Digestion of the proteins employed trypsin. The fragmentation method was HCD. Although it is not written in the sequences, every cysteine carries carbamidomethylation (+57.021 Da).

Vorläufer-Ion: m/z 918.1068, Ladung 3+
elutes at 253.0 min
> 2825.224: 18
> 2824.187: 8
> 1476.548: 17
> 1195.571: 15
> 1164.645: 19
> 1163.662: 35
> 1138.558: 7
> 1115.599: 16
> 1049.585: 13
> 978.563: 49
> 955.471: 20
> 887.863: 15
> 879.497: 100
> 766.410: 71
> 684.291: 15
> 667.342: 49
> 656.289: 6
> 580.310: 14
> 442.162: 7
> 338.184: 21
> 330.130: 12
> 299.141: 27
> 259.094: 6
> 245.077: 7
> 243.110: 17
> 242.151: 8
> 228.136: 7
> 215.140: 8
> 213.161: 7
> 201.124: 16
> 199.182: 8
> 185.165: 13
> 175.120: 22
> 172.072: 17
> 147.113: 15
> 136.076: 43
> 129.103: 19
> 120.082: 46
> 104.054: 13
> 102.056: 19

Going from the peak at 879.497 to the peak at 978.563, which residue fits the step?
A gap of 99.066 fits valine (V), residue mass 99.068.

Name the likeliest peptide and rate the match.
YYDELCTAMAEELNAVIVSIEYR
How sure: near certain, 99%

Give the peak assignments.
m/z 175.120: y1
m/z 338.184: y2
m/z 580.310: y4
m/z 667.342: y5
m/z 766.410: y6
m/z 879.497: y7
m/z 978.563: y8
m/z 442.162: b3
m/z 684.291: b5
m/z 299.141: a2
m/z 185.165: int VI-CO
m/z 201.124: int SI
m/z 213.161: int VI
m/z 228.136: int LN
m/z 245.077: int DE
m/z 259.094: int EE
m/z 330.130: int AEE
m/z 102.056: imm. E
m/z 104.054: imm. M
m/z 136.076: imm. Y